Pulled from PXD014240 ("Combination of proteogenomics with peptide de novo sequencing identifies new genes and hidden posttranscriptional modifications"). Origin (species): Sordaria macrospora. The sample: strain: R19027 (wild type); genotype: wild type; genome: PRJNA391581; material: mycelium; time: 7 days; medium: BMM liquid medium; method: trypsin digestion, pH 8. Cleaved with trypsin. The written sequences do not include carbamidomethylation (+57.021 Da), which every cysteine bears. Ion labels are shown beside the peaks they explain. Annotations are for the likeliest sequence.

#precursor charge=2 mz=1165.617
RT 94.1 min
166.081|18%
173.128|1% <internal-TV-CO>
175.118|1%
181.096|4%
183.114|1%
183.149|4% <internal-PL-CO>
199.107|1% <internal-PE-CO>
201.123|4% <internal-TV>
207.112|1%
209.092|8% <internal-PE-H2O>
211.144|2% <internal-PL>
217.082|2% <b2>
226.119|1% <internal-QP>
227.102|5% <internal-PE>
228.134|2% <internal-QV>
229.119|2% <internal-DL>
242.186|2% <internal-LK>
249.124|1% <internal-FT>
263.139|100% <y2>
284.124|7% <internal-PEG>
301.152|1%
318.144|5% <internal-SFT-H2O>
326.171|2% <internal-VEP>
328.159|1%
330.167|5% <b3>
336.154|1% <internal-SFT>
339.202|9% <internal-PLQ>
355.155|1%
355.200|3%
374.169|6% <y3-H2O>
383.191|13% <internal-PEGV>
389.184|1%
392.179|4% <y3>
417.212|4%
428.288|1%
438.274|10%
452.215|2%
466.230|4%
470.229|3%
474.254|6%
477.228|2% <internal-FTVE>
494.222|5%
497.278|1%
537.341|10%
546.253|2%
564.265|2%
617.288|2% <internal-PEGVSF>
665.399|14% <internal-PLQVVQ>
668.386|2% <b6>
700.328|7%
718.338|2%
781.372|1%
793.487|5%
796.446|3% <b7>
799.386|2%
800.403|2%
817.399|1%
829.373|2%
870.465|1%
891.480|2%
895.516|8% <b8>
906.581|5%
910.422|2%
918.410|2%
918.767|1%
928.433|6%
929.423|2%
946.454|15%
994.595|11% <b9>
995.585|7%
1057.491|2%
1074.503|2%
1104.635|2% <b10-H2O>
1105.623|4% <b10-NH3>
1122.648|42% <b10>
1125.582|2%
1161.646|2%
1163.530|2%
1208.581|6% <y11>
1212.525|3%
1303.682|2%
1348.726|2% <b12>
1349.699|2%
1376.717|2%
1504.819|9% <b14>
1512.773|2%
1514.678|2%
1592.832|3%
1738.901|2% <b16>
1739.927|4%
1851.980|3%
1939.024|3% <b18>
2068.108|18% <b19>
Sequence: TDLKPLQVVQPEGVSFTVEPF - 0.99
Modified residues: none | Chemical formula: C108H168N24O33 | Bond coverage: 12 of 20 | Order not fixed by the main ion series: T1-D2, K4-L6, P11-E12, G13-V14, S15-F16, T17-V18, P20-F21